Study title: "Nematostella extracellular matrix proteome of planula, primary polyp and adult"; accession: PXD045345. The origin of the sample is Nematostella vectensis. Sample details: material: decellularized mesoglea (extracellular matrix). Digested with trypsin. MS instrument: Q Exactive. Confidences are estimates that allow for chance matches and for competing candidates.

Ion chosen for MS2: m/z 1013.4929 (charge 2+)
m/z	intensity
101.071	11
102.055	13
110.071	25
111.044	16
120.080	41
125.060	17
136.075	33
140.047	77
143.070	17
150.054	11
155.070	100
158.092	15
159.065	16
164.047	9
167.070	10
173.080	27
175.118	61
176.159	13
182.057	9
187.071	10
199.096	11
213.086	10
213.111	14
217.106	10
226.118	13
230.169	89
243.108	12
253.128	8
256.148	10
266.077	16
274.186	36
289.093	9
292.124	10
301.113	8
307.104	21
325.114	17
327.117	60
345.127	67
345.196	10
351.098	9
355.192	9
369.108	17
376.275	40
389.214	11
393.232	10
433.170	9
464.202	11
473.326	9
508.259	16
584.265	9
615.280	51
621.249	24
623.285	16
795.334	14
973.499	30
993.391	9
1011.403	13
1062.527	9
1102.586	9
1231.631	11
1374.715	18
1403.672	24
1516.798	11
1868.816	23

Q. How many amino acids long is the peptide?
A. Number of residues: 15.

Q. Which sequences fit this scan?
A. [TMT6plex]-YDDGDESWVTVNQLR, 0.99

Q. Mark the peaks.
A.
* 101.071 = immonium Q
* 102.055 = immonium E
* 136.075 = immonium Y
* 158.092 = y1-NH3+
* 175.118 = y1+
* 230.169 = intact tag
* 393.232 = b1+
* 508.259 = b2+
* 623.285 = b3+
* 795.334 = b5+
* 993.391 = b7-H2O+
* 1011.403 = b7+
* 1102.586 = y9+
* 1231.631 = y10+
* 1403.672 = y12+

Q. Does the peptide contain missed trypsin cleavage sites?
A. Missed sites: 0.

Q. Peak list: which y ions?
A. y1, y9, y10 and y12.

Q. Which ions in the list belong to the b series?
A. b1, b2, b3, b5 and b7.